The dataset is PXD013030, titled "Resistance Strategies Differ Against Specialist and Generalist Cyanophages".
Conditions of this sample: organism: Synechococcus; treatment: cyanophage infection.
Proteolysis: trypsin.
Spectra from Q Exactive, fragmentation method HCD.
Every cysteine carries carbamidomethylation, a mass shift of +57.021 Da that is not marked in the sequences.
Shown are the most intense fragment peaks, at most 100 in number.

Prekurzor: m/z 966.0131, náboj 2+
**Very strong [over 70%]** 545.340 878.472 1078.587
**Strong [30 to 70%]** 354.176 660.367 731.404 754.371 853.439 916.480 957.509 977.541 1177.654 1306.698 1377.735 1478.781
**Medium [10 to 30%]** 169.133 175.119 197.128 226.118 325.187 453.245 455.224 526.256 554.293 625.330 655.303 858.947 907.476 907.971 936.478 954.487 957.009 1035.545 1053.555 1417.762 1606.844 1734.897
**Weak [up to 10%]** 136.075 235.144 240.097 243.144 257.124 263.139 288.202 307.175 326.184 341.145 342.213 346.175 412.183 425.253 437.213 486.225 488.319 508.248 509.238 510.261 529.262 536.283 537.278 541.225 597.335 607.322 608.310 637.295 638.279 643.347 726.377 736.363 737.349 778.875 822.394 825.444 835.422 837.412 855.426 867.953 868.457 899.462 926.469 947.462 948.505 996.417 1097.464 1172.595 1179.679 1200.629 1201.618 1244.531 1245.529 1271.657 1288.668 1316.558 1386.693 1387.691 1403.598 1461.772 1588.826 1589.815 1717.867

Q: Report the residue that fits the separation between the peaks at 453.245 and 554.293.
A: For a gap of 101.048, the match is threonine (T), with residue mass 101.048.

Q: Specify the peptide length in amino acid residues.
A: Peptide length = 18 residues.

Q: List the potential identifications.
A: VPQQTAEVTVFAN[+0.9840]GTVIR
Est. probability: 99%

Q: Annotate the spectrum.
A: y10 1078.59 | y8 878.47 | y5 545.34 | y17^2 916.48 | y11 1177.65 | y14 1478.78 | y12 1306.70 | y13 1377.74 | y6 660.37 | b7 754.37 | PQQ internal 354.18 | y7 731.40 | parent-NH3^2 957.51 | y9 977.54 | b8 853.44 | b4 453.25 | y15 1606.84 | PQ internal 226.12 | parent-H2O^2 957.01 | b5 554.29 | PQQTAE internal 655.30 | y1 175.12 | y17-NH3^2 907.97 | y16 1734.90 | b9-H2O 936.48 | b6 625.33 | a2 169.13 | b2 197.13 | b3 325.19 | b9 954.49 | y16-H2O^2 858.95 | PQQT internal 455.22 | b10 1053.56 | y17-H2O^2 907.48 | b10-H2O 1035.55 | b7-H2O 736.36 | b5-H2O 536.28 | b7-NH3 737.35 | y16-NH3 1717.87 | b3-H2O 307.18 | y15-NH3 1589.82 | QQ internal 257.12 | y16^2 iso1 868.46 | b6-H2O 607.32 | b13 iso1 1387.69 | y2 288.20 | b13 1386.69 | b11 1200.63 | b12 1271.66 | a7 726.38 | a4 425.25 | a6 597.34 | a8 825.44 | y4 488.32 | b8-H2O 835.42 | y16^2 867.95 | y15-H2O 1588.83